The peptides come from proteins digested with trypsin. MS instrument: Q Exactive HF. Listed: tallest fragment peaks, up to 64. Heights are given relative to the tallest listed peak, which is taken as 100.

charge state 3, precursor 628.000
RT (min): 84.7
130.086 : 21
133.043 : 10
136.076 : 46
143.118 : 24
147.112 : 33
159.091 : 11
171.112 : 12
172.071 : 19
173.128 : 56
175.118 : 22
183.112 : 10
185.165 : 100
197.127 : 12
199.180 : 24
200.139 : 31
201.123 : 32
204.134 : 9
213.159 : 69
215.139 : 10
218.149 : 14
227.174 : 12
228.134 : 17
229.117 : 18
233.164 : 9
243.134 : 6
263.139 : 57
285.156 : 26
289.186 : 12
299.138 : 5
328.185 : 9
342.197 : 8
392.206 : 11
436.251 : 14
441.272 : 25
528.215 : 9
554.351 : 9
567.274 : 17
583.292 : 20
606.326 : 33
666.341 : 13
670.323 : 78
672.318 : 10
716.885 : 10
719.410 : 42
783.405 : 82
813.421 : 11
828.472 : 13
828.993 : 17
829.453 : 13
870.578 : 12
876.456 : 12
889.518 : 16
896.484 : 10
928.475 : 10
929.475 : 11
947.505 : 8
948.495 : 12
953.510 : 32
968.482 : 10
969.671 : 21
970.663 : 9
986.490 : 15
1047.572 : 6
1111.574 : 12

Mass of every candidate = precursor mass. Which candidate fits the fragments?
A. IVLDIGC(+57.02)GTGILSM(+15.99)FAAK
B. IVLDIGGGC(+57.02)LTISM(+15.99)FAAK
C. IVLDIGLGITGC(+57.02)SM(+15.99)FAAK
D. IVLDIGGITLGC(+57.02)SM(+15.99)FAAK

A
The number of matched b and y ions is 16 for A, 11 for B, 9 for C and 9 for D.

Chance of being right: 0.99
What each peak is: 130.09 [y1-NH3+] | 133.04 [C(cam) immonium] | 143.12 [internal IG-CO] | 147.11 [y1+] | 171.11 [internal IG] | 185.17 [a2+] | 199.18 [internal IL-CO] | 200.14 [y2-H2O+] | 201.12 [y2-NH3+] | 213.16 [b2+] | 218.15 [y2+] | 227.17 [internal IL] | 229.12 [internal LD] | 289.19 [y3+] | 328.19 [internal VLD] | 392.21 [y7++] | 436.25 [y4+] | 441.27 [b4+] | 554.35 [b5+] | 583.29 [y5+] | 606.33 [y6-CH4SO+] | 670.32 [y6+] | 719.41 [y7-CH4SO+] | 783.41 [y7+] | 896.48 [y8+] | 929.48 [b9+] | 953.51 [y9+] | 968.48 [b10-H2O+] | 986.49 [b10+] | 1111.57 [y11+]